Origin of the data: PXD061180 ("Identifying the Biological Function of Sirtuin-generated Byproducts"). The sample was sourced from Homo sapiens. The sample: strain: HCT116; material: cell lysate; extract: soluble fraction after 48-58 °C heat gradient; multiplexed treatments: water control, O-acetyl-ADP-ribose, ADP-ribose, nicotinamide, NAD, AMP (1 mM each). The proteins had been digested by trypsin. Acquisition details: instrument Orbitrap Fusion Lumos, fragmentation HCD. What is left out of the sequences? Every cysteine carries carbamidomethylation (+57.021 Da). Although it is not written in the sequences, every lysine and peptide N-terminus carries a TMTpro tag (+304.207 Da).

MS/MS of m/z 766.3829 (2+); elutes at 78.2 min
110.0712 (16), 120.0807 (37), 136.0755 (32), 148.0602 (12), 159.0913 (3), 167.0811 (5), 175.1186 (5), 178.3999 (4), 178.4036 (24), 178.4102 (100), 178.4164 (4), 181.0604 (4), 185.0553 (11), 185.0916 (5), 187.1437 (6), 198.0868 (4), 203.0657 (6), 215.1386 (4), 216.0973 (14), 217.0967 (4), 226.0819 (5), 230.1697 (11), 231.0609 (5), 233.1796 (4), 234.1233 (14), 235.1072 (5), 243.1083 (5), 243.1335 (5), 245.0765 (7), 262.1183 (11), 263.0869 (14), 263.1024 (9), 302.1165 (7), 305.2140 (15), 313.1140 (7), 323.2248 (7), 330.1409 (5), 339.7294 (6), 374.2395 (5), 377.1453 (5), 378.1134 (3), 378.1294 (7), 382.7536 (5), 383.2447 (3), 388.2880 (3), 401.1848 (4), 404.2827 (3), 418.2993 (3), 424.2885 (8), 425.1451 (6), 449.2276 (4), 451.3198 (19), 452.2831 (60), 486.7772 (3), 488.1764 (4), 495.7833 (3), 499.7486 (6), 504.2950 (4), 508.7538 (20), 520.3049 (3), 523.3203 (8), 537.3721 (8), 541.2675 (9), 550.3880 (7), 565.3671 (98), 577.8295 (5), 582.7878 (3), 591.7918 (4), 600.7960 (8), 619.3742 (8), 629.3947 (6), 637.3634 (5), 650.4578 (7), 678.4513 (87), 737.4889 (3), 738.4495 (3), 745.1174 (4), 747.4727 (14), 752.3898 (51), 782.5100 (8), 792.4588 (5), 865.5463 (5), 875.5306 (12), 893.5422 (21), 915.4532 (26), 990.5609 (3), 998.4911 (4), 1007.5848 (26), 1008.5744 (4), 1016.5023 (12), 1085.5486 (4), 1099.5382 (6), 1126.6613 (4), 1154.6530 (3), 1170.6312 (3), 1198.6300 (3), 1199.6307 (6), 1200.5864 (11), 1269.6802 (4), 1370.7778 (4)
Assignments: {"120.0807": "imm. F", "148.0602": "y1", "245.0765": "y2-H2O", "263.0869": "y2", "305.2140": "intact tag", "330.1409": "int. SQN", "377.1453": "int. NFD", "378.1134": "y3", "378.1294": "int. FDD", "424.2885": "a1", "452.2831": "b1", "537.3721": "a2", "565.3671": "b2", "650.4578": "a3", "678.4513": "b3", "747.4727": "b4-H2O", "865.5463": "a5", "875.5306": "b5-H2O", "893.5422": "b5", "990.5609": "b6-NH3", "1007.5848": "b6", "1126.6613": "a7", "1154.6530": "b7", "1269.6802": "b8"}
Peptide matches: {"FLLSQNFDDE": "99%"}
Modifications: only the fixed ones
Monoisotopic mass: 1530.7527 Da
Error: -0.9 ppm
Explained intensity: 41%
Backbone bonds with an ion: 8 of 9
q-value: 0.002
Protein match: UV excision repair protein RAD23 homolog A (RAD23A, P54725)
Precursor neutral mass: 1530.751 Da
Peptide ends: one end was not made by the enzyme